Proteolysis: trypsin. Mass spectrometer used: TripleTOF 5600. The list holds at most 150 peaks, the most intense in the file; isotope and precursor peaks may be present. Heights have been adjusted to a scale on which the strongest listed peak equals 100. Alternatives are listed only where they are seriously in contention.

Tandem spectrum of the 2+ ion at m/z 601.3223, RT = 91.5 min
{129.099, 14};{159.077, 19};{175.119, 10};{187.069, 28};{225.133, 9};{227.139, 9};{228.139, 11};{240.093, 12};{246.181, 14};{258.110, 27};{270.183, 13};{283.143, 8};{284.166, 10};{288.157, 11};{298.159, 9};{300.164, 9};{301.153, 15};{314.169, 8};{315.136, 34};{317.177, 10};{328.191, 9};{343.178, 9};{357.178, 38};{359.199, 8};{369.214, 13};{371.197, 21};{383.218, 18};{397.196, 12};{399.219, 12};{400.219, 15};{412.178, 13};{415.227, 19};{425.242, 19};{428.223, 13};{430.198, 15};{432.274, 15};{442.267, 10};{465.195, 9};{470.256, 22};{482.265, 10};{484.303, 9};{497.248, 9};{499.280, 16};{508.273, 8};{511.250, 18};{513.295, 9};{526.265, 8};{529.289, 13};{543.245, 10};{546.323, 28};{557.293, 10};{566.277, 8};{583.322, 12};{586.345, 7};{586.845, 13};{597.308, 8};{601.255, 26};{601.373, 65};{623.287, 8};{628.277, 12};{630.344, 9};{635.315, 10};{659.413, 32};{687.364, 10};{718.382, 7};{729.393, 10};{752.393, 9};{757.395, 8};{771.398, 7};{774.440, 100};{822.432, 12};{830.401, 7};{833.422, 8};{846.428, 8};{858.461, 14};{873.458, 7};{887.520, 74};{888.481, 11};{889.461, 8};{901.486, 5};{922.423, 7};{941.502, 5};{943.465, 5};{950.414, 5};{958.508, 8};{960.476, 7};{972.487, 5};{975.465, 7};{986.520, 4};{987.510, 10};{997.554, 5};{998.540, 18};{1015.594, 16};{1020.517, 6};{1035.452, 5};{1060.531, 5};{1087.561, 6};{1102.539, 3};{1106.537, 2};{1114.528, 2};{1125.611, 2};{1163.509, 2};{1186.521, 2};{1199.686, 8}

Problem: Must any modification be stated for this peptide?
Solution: No, none to report.

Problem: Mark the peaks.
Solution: 246.181 y2 +VK, 432.274 y4 +SV, 546.323 y5 +N, 659.413 y6 +I, 774.440 y7 +D, 887.520 y8 +L, 1015.594 y9 +Q, 187.069 b2 +GE, 315.136 b3 +Q, 543.245 b5 +LD, 529.289 y5-NH3, 757.395 y7-NH3, 997.554 y9-H2O, 998.540 y9-NH3, 499.280 y9-H2O 2+, 159.077 a2, 301.153 internal NSV, 357.178 internal QLD, 400.219 internal NSVV

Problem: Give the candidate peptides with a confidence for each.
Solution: GEQLDINSVVK
P(correct): 0.99
Other candidates: n/a

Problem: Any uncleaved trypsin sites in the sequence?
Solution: Zero.

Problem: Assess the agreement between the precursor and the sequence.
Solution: Referenced to the computed m/z of 601.3248, the error is -4.1 ppm.

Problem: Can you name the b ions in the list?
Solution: b2, b3 and b5.